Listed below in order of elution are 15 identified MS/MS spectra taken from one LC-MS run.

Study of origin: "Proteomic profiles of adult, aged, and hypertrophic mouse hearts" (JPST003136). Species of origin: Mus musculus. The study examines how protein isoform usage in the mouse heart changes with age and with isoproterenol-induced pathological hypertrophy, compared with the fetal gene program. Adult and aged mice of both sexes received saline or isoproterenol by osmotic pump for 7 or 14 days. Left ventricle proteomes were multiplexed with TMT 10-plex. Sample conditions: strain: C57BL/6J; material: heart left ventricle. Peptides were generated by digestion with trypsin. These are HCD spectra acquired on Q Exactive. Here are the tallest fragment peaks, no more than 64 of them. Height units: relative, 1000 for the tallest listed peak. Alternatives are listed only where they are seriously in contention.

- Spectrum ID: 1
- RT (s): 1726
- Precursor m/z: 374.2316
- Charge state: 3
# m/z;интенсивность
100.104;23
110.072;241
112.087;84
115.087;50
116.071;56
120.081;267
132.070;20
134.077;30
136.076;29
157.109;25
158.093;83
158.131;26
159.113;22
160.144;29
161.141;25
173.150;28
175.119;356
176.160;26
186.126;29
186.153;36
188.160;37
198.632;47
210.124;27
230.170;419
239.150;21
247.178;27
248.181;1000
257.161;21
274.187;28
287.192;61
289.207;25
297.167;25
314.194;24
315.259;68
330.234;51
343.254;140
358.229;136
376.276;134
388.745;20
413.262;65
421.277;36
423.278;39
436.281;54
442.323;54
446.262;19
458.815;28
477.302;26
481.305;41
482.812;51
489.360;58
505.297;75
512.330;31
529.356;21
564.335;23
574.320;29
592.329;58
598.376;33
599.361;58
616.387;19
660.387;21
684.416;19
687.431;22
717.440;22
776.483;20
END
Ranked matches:
- (tmt)-GAFSVVRR: 0.99
Intensity explained: 41%
Residues the ladder does not order: V5-R7
Assignments: imm(R-NH3) = 112.087; imm(F) = 120.081; y(1)-H2O = 157.109; y(1)-NH3 = 158.093; y(1) = 175.119; tag ion = 230.170; b(1) = 287.192; y(2)-NH3 = 314.194; a(2) = 330.234; b(2) = 358.229; y(3)-NH3 = 413.262; a(3) = 477.302; b(3) = 505.297; y(4)-NH3 = 512.330; y(4) = 529.356; a(4) = 564.335; b(4)-H2O = 574.320; b(4) = 592.329; y(5)-H2O = 598.376; y(5)-NH3 = 599.361; y(5) = 616.387

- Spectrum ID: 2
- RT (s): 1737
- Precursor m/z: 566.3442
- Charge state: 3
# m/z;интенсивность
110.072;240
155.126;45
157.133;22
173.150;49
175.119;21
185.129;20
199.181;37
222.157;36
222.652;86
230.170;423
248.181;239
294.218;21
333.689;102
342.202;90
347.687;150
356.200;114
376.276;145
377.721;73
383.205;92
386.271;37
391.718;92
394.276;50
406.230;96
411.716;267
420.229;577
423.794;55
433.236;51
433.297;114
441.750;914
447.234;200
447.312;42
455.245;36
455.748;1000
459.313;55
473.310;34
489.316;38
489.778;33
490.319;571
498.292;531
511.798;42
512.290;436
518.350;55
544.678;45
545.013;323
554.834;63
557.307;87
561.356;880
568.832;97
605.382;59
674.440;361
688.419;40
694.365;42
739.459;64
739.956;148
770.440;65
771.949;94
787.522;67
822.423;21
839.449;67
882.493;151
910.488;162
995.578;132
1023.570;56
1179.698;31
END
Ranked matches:
- (tmt)-RMGHAGAIIAGGK(tmt): 0.90
Intensity explained: 64%
Protein match: Succinate--CoA ligase [ADP/GDP-forming] subunit alpha, mitochondrial (Suclg1, Q9WUM5)
Location: 296-308
Residues the ladder does not order: M2-H4
Assignments: imm(H) = 110.072; internal-AI-CO = 157.133; internal-AI = 185.129; tag ion = 230.170; b(4)-NH3^2 = 347.687; b(4)^2 = 356.200; y(1) = 376.276; b(5)-NH3^2 = 383.205; b(1) = 386.271; b(5)^2 = 391.718; b(6)-NH3^2 = 411.716; b(6)^2 = 420.229; y(2) = 433.297; b(7)-NH3^2 = 447.234; b(7)^2 = 455.748; a(2) = 489.316; y(3) = 490.319; b(8)^2 = 512.290; b(3)-NH3 = 557.307; y(4) = 561.356; b(9)^2 = 568.832; y(5) = 674.440; b(4)-NH3 = 694.365; y(6) = 787.522; b(6)-NH3 = 822.423; b(6) = 839.449; a(7) = 882.493; b(7) = 910.488; a(8) = 995.578; b(8) = 1023.570

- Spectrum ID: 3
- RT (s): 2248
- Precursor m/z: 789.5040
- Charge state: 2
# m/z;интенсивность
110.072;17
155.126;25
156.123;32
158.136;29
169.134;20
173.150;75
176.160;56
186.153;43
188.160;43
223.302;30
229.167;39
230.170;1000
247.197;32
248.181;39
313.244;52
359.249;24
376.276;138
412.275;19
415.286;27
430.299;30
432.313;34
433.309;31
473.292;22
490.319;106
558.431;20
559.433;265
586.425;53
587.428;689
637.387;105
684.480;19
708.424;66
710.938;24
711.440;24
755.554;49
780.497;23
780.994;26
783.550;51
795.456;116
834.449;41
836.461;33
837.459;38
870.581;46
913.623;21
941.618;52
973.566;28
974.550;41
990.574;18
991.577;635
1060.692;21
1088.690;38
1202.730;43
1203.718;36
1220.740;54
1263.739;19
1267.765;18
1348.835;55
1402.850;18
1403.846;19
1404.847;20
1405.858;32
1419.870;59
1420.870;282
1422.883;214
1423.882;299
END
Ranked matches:
- (tmt)-K(tmt)PVSAFNK(tmt): 0.99
Intensity explained: 64%
Protein match: Myosin-binding protein C, cardiac-type (Mybpc3, O70468)
Location: 7-14
Residues the ladder does not order: none
Assignments: tag ion = 230.170; y(1)-NH3 = 359.249; y(1) = 376.276; y(2)-NH3 = 473.292; y(2) = 490.319; a(1) = 559.433; b(1) = 587.428; y(3) = 637.387; b(2) = 684.480; y(4) = 708.424; a(3) = 755.554; prec-H2O^2 = 780.497; prec-NH3^2 = 780.994; b(3) = 783.550; y(5) = 795.456; b(4) = 870.581; a(5) = 913.623; b(5) = 941.618; y(7)-H2O = 973.566; y(7)-NH3 = 974.550; y(7) = 991.577; a(6) = 1060.692; b(6) = 1088.690; b(7) = 1202.730

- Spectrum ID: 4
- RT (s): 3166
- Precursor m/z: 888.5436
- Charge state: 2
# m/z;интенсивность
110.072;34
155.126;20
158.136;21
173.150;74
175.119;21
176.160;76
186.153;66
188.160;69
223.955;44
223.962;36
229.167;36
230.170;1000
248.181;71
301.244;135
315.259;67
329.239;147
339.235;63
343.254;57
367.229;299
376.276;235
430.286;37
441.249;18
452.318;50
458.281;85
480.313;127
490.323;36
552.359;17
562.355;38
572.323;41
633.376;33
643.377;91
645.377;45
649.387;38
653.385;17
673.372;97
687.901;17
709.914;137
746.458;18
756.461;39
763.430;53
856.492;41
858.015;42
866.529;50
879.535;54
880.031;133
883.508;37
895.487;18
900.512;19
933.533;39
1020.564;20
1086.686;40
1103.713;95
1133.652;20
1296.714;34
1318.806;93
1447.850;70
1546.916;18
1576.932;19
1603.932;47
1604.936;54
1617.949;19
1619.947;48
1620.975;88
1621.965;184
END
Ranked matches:
- (tmt)-VEGGTPLFTLRK(tmt): 0.99
Intensity explained: 48%
Protein match: Dihydrolipoyllysine-residue succinyltransferase component of 2-oxoglutarate dehydrogenase complex, mitochondrial (Dlst, Q9D2G2)
Location: 135-146
Residues the ladder does not order: P6-L7, F8-R11
Assignments: tag ion = 230.170; a(1) = 301.244; b(1) = 329.239; y(1) = 376.276; a(2) = 430.286; b(2) = 458.281; y(7)^2 = 552.359; b(4) = 572.323; a(5) = 645.377; b(5) = 673.372; prec-H2O^2 = 879.535; prec-NH3^2 = 880.031; b(7) = 883.508; y(7)-NH3 = 1086.686; y(7) = 1103.713; y(10) = 1318.806; y(11) = 1447.850

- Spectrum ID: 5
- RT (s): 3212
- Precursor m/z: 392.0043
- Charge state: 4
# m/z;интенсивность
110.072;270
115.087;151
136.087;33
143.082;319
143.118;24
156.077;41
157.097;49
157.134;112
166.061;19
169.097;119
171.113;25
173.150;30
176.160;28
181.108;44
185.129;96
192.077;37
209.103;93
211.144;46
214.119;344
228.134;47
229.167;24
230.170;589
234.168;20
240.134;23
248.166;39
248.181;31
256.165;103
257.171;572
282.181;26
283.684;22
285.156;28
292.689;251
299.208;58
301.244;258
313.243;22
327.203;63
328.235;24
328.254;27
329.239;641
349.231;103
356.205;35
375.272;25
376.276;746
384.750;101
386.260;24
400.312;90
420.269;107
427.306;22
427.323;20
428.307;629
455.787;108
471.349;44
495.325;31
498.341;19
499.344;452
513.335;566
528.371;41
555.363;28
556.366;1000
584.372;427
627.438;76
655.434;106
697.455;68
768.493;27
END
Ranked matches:
- (tmt)-VVAGVAAALAHK(tmt): 0.99
Intensity explained: 91%
Residues the ladder does not order: none
Assignments: imm(H) = 110.072; internal-AA-CO = 115.087; internal-AA = 143.082; internal-VA-CO = 143.118; internal-GV = 157.097; internal-AL-CO = 157.134; internal-VA = 171.113; internal-AH-CO = 181.108; internal-AL = 185.129; internal-AH = 209.103; internal-AAA = 214.119; internal-VAG = 228.134; tag ion = 230.170; internal-AAL = 256.165; y(2)^2 = 257.171; y(3)^2 = 292.689; a(1) = 301.244; internal-VAGV = 327.203; b(1) = 329.239; y(4)^2 = 349.231; y(1) = 376.276; y(5)^2 = 384.750; a(2) = 400.312; y(6)^2 = 420.269; b(2) = 428.307; y(7)^2 = 455.787; a(3) = 471.349; y(2)-H2O = 495.325; b(3) = 499.344; y(2) = 513.335; a(4) = 528.371; b(4) = 556.366; y(3) = 584.372; a(5) = 627.438; b(5) = 655.434; y(4) = 697.455; y(5) = 768.493

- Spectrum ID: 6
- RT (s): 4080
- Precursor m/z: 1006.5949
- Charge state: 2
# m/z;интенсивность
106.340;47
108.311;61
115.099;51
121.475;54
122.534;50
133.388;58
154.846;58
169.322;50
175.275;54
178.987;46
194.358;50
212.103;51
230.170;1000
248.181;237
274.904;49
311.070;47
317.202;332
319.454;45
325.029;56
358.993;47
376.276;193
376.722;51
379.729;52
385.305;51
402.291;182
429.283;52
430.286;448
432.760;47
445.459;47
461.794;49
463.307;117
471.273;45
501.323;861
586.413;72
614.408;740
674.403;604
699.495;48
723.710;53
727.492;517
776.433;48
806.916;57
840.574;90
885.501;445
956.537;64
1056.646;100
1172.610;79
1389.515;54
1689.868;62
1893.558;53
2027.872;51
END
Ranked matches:
- (tmt)-SIALLLTDAPNPNSK(tmt): 0.99
Intensity explained: 76%
Protein match: Synaptopodin-2 (Synpo2, Q91YE8)
Location: 368-382
Residues the ladder does not order: T7-D8, P10-N11, P12-N13
Assignments: internal-PN = 212.103; tag ion = 230.170; b(1) = 317.202; y(1) = 376.276; a(2) = 402.291; b(2) = 430.286; y(2) = 463.307; b(3) = 501.323; a(4) = 586.413; b(4) = 614.408; y(4) = 674.403; a(5) = 699.495; b(5) = 727.492; b(6) = 840.574; y(6) = 885.501; y(7) = 956.537; b(8) = 1056.646; y(9) = 1172.610

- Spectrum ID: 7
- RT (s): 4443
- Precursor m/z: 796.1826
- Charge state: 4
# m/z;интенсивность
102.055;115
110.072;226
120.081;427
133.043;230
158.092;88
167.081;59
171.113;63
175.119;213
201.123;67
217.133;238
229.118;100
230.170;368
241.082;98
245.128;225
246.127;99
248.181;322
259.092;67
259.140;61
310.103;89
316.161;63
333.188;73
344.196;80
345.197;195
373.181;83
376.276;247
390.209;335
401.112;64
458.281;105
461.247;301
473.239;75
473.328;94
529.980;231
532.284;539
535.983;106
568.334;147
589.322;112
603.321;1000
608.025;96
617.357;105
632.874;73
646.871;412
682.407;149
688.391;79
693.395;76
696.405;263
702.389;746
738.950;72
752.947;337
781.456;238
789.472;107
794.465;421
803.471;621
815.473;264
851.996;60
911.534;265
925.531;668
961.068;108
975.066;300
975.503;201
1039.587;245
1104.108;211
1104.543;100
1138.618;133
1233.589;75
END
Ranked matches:
- (tmt)-DIMVTIRPHVLTPFVEEC(cam)LVAAAGGTR: 0.99
Intensity explained: 82%
Protein match: Electrogenic aspartate/glutamate antiporter SLC25A13, mitochondrial (Slc25a13, Q9QXX4)
Location: 185-211
Residues the ladder does not order: T5-H9, G25-T26
Assignments: imm(E) = 102.055; imm(H) = 110.072; imm(F) = 120.081; imm(C(cam)) = 133.043; y(1)-NH3 = 158.092; internal-VA = 171.113; y(1) = 175.119; internal-VT = 201.123; internal-PF-CO = 217.133; internal-VE = 229.118; tag ion = 230.170; internal-EE-H2O = 241.082; internal-PF = 245.128; internal-EE = 259.092; y(2)-NH3 = 259.140; y(3)-NH3 = 316.161; y(3) = 333.188; internal-PFV = 344.196; b(1) = 345.197; y(4)-NH3 = 373.181; y(4) = 390.209; b(2) = 458.281; y(5) = 461.247; internal-PFVE = 473.239; y(6) = 532.284; b(12)^3 = 535.983; b(13)^3 = 568.334; b(3) = 589.322; y(7) = 603.321; b(14)^3 = 617.357; b(9)^2 = 646.871; b(4) = 688.391; b(16)^3 = 693.395; b(10)^2 = 696.405; y(8) = 702.389; b(11)^2 = 752.947; b(12)-H2O^2 = 794.465; b(12)^2 = 803.471; y(9) = 815.473; b(13)^2 = 851.996; b(14)^2 = 925.531; b(15)^2 = 975.066; y(10) = 975.503; b(16)^2 = 1039.587; b(17)^2 = 1104.108; y(11) = 1104.543; y(12) = 1233.589

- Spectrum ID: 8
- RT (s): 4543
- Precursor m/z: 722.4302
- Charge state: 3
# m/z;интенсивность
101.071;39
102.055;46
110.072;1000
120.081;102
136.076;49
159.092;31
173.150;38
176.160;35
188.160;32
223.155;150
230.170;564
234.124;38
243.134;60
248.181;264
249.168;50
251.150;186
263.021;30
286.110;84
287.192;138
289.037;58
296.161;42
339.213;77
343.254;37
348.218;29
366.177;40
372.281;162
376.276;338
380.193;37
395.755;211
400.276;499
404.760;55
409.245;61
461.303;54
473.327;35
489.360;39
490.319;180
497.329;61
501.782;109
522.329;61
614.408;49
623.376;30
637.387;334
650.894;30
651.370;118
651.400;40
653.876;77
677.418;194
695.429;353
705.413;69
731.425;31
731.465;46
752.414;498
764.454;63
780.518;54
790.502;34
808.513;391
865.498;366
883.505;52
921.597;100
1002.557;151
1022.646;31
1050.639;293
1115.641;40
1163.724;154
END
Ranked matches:
- (tmt)-GLPPTLLELHLDFNK(tmt): 0.99
Intensity explained: 81%
Protein match: Asporin (Aspn, Q99MQ4)
Location: 231-245
Residues the ladder does not order: P4-T5
Assignments: imm(E) = 102.055; imm(H) = 110.072; imm(F) = 120.081; internal-LH-CO = 223.155; tag ion = 230.170; internal-LE = 243.134; internal-LH = 251.150; b(1) = 287.192; internal-PPT = 296.161; internal-HLD = 366.177; a(2) = 372.281; y(1) = 376.276; internal-ELH = 380.193; b(2) = 400.276; internal-LPPT = 409.245; y(2) = 490.319; b(3) = 497.329; y(6)^2 = 501.782; internal-PPTLL = 522.329; y(3) = 637.387; b(10)^2 = 650.894; internal-PPTLLE = 651.370; b(10)^2 M+1 = 651.400; b(5)-H2O = 677.418; b(5) = 695.429; y(4) = 752.414; a(6) = 780.518; b(6)-H2O = 790.502; b(6) = 808.513; y(5) = 865.498; y(13)^2 = 883.505; b(7) = 921.597; y(6) = 1002.557; a(8) = 1022.646; b(8) = 1050.639; y(7) = 1115.641; b(9) = 1163.724

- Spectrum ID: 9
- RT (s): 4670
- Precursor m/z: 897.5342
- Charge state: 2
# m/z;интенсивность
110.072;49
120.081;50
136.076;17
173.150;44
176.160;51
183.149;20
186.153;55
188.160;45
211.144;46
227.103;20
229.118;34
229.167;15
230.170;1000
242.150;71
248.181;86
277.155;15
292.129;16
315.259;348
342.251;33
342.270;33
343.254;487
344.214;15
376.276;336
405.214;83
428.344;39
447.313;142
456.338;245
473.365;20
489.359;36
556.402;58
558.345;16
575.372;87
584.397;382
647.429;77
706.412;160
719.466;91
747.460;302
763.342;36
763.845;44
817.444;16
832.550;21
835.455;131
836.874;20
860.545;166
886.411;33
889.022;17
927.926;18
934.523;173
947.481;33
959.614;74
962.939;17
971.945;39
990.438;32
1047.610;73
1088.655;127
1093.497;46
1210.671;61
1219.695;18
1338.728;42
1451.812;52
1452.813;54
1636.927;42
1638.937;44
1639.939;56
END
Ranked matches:
- (tmt)-IIQYIVEMQAK(tmt): 0.99
Intensity explained: 81%
Residues the ladder does not order: none
Assignments: imm(Y) = 136.076; internal-VE = 229.118; tag ion = 230.170; internal-IQ = 242.150; internal-YI = 277.155; internal-QY = 292.129; a(1) = 315.259; b(1) = 343.254; y(1) = 376.276; internal-IQY = 405.214; a(2) = 428.344; y(2) = 447.313; b(2) = 456.338; a(3) = 556.402; y(3)-NH3 = 558.345; y(3) = 575.372; b(3) = 584.397; y(4) = 706.412; a(4) = 719.466; b(4) = 747.460; y(5)-H2O = 817.444; a(5) = 832.550; y(5) = 835.455; b(5) = 860.545; prec-NH3^2 = 889.022; y(6) = 934.523; b(6) = 959.614; y(7) = 1047.610; b(7) = 1088.655; y(8) = 1210.671; b(8) = 1219.695; y(9) = 1338.728; y(10) = 1451.812; y(10) M+1 = 1452.813

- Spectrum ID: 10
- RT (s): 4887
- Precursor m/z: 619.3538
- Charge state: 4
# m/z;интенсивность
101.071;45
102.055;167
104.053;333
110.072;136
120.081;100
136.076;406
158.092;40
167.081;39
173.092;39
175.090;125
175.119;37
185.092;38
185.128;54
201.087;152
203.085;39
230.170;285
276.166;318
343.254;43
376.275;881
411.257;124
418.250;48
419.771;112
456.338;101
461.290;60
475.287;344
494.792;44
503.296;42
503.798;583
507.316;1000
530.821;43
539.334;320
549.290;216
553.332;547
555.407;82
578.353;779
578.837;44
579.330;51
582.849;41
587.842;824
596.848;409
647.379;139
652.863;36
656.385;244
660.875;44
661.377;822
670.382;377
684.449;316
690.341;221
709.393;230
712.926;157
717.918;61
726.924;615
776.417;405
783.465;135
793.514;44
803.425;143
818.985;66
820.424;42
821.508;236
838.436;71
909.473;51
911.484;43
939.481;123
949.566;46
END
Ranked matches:
- (tmt)-LLVEHQGVSFLLAEMAMK(tmt): 0.99
Intensity explained: 75%
Protein match: Medium-chain specific acyl-CoA dehydrogenase, mitochondrial (Acadm, P45952)
Location: 312-329
Residues the ladder does not order: none
Assignments: imm(Q) = 101.071; imm(E) = 102.055; imm(M) = 104.053; imm(H) = 110.072; imm(F) = 120.081; internal-AE-CO = 173.092; internal-MA-CO = 175.090; internal-LA = 185.128; internal-AE = 201.087; internal-MA = 203.085; tag ion = 230.170; b(1) = 343.254; y(1) = 376.275; b(5)^2 = 411.257; b(2) = 456.338; b(6)^2 = 475.287; b(7)-H2O^2 = 494.792; b(7)^2 = 503.798; y(2) = 507.316; b(8)^2 = 553.332; b(3) = 555.407; y(3) = 578.353; b(9)-H2O^2 = 587.842; b(9)^2 = 596.848; b(10)-H2O^2 = 661.377; b(10)^2 = 670.382; b(4) = 684.449; y(4) = 709.393; b(11)-H2O^2 = 717.918; b(11)^2 = 726.924; b(12)^2 = 783.465; a(5) = 793.514; b(13)^2 = 818.985; y(5)-H2O = 820.424; b(5) = 821.508; y(5) = 838.436; y(6) = 909.473; b(6) = 949.566
Apparently also in the isolation window: (tmt)-STMINYLLGLEDTR, charge 3, m/z 619.00; its peaks: y(1) = 175.119; y(2) = 276.166; b(2) = 418.250; b(3) = 549.290; y(6) = 690.341; b(5) = 776.417; y(7) = 803.425; b(6) = 939.481

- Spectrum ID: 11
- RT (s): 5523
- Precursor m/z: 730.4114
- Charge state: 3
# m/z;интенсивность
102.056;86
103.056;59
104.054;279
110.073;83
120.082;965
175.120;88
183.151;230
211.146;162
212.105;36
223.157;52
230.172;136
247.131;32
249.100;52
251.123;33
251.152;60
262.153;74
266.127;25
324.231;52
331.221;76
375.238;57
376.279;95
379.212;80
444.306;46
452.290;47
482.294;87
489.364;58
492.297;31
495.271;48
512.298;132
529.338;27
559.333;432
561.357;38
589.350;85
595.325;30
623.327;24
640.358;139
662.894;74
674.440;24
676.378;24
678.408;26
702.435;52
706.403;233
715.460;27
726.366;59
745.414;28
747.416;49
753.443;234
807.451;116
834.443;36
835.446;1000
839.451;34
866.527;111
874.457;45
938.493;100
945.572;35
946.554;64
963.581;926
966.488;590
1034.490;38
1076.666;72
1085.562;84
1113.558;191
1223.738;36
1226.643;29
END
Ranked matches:
- (tmt)-TLDFEMFLPILQHISR: 0.90
Intensity explained: 89%
Protein match: Myosin light chain 4 (Myl4, P09541)
Location: 106-121
Residues the ladder does not order: none
Assignments: imm(E) = 102.056; imm(M) = 104.054; imm(H) = 110.073; imm(F) = 120.082; y(1) = 175.120; internal-LP-CO = 183.151; internal-LP = 211.146; internal-HI-CO = 223.157; tag ion = 230.172; internal-HI = 251.152; y(2) = 262.153; internal-QH = 266.127; internal-LPI = 324.231; b(1) = 331.221; y(3) = 375.238; internal-LQH = 379.212; b(2) = 444.306; internal-PILQ = 452.290; y(8)^2 = 482.294; internal-ILQH = 492.297; y(4)-NH3 = 495.271; y(4) = 512.298; b(3) = 559.333; internal-PILQH = 589.350; y(5)-NH3 = 623.327; y(5) = 640.358; a(4) = 678.408; internal-PILQHI = 702.435; b(4) = 706.403; y(6) = 753.443; a(5) = 807.451; b(5) = 835.446; y(7) = 866.527; a(6) = 938.493; y(8)-H2O = 945.572; y(8)-NH3 = 946.554; y(8) = 963.581; b(6) = 966.488; y(9) = 1076.666; a(7) = 1085.562; b(7) = 1113.558; y(10) = 1223.738; b(8) = 1226.643

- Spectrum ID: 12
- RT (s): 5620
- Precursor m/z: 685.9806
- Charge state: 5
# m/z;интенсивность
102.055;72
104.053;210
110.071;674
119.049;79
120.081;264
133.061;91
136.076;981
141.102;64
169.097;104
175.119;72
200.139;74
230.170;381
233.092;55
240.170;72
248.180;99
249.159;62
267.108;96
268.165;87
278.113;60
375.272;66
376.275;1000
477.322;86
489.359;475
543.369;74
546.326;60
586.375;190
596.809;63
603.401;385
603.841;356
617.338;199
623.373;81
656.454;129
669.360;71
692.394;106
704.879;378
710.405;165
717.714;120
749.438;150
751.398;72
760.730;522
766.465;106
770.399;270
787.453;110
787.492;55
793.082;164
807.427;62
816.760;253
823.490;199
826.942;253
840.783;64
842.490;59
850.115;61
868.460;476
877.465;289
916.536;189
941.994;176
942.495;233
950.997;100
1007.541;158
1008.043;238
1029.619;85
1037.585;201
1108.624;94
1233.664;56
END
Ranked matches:
- (tmt)-FDK(tmt)IEDMAMLTFLHEPAVLYNLK(tmt): 0.99
Intensity explained: 77%
Residues the ladder does not order: F1-E5, V18-L19
Assignments: imm(E) = 102.055; imm(M) = 104.053; imm(H) = 110.071; imm(F) = 120.081; imm(Y) = 136.076; internal-PA-CO = 141.102; internal-PA = 169.097; tag ion = 230.170; internal-HE = 267.108; internal-PAV = 268.165; internal-YN = 278.113; y(1) = 376.275; y(2) = 489.359; b(5)^2 = 546.326; y(3)-NH3 = 586.375; y(3) = 603.401; b(6)^2 = 603.841; b(7)^2 = 669.360; b(8)^2 = 704.879; b(14)^3 = 717.714; y(4)-NH3 = 749.438; b(15)^3 = 760.730; y(4) = 766.465; b(9)^2 = 770.399; b(16)^3 = 793.082; b(17)^3 = 816.760; b(10)^2 = 826.942; b(11)-H2O^2 = 868.460; b(11)^2 = 877.465; b(12)-H2O^2 = 941.994; b(12)-H2O^2 M+1 = 942.495; b(12)^2 = 950.997; b(13)^2 = 1007.541; b(13)^2 M+1 = 1008.043

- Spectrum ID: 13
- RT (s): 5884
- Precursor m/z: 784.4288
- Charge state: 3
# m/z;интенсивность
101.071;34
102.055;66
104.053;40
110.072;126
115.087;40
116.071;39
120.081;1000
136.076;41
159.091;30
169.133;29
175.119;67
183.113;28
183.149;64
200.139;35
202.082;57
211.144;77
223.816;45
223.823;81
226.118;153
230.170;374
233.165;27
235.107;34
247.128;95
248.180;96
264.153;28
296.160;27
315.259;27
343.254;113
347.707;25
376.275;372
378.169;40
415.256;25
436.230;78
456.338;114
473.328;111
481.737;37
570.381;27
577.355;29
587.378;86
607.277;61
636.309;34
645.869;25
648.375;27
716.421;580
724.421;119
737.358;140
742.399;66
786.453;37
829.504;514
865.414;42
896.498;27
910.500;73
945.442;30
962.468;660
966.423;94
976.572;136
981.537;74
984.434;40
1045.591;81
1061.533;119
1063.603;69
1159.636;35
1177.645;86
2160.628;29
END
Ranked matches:
- (tmt)-IIMELFSNIVPQTAENFR: 0.99
Intensity explained: 68%
Protein match: E3 SUMO-protein ligase RanBP2 (Ranbp2, Q9ERU9)
Location: 2909-2926
Residues the ladder does not order: A14-E15, N16-F17
Assignments: imm(Q) = 101.071; imm(E) = 102.055; imm(M) = 104.053; imm(F) = 120.081; y(1) = 175.119; internal-SN = 202.082; internal-PQ = 226.118; tag ion = 230.170; internal-FS = 235.107; a(1) = 315.259; b(1) = 343.254; y(3) = 436.230; b(2) = 456.338; y(8)^2 = 481.737; b(3) = 587.378; y(5) = 636.309; b(4) = 716.421; y(6) = 737.358; b(5) = 829.504; y(7) = 865.414; y(8)-NH3 = 945.442; y(8) = 962.468; b(6) = 976.572; b(7)-H2O = 1045.591; y(9) = 1061.533; b(7) = 1063.603; b(8)-H2O = 1159.636; b(8) = 1177.645

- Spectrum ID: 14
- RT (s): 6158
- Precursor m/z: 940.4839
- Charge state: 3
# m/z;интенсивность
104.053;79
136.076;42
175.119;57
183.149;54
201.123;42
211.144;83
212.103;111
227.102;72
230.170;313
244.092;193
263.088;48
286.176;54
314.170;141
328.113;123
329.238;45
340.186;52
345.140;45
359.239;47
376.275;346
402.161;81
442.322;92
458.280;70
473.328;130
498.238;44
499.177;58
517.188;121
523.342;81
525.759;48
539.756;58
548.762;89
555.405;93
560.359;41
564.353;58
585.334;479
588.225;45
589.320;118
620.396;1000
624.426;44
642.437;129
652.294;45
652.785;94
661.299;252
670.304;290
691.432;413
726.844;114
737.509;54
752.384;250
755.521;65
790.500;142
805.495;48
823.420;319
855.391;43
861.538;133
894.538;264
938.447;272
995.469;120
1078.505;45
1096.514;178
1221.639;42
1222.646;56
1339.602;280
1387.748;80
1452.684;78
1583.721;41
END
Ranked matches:
- (tmt)-IDMYADGTQDLMMMIAVAPFK(tmt): 0.99
Intensity explained: 55%
Protein match: Glutathione S-transferase A4 (Gsta4, P24472)
Location: 92-112
Residues the ladder does not order: I1-D2, Q9-D10, M13-I15
Assignments: imm(M) = 104.053; imm(Y) = 136.076; tag ion = 230.170; internal-QD = 244.092; internal-MM = 263.088; internal-TQD = 345.140; y(1) = 376.275; internal-DGTQ = 402.161; b(2) = 458.280; y(2) = 523.342; b(3) = 589.320; y(3) = 620.396; y(4) = 691.432; b(4) = 752.384; y(5) = 790.500; b(5) = 823.420; y(6) = 861.538; b(6) = 938.447; b(7) = 995.469; b(8)-H2O = 1078.505; b(8) = 1096.514; b(10) = 1339.602; b(11) = 1452.684; b(12) = 1583.721

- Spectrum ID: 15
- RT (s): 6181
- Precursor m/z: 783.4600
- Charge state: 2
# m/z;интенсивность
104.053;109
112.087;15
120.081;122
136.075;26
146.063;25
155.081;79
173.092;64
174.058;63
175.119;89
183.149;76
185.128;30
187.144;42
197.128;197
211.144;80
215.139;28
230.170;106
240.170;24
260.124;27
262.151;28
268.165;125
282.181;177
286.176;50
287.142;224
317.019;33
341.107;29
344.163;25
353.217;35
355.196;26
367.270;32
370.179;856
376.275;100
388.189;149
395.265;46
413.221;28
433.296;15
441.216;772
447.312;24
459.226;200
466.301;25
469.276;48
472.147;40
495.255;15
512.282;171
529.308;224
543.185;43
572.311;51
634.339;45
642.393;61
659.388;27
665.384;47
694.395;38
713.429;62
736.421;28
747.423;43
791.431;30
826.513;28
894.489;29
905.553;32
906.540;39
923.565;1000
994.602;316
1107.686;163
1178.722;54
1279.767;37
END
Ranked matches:
- (ac)-MLTALAPLALPGLSR: 0.99
Intensity explained: 85%
Protein match: Proline rich basic protein 1 (Prob1, A0A087WR45)
Location: 1-15
Residues the ladder does not order: P11-L13
Assignments: imm(M) = 104.053; imm(R-NH3) = 112.087; a(1) = 146.063; internal-PG = 155.081; internal-TA = 173.092; b(1) = 174.058; y(1) = 175.119; internal-PL-CO = 183.149; internal-AL = 185.128; internal-LT-CO = 187.144; internal-LT-H2O = 197.128; internal-PL = 211.144; internal-LT = 215.139; y(2) = 262.151; internal-LPG = 268.165; internal-LAP = 282.181; internal-LTA = 286.176; b(2) = 287.142; internal-ALAP = 353.217; internal-PGLS = 355.196; b(3)-H2O = 370.179; b(3) = 388.189; internal-LAPL = 395.265; b(4)-H2O = 441.216; b(4) = 459.226; y(5)-NH3 = 512.282; y(5) = 529.308; b(5) = 572.311; y(6) = 642.393; y(7) = 713.429; y(8) = 826.513; y(9)-H2O = 905.553; y(9)-NH3 = 906.540; y(9) = 923.565; y(10) = 994.602; y(11) = 1107.686; y(12) = 1178.722; y(13) = 1279.767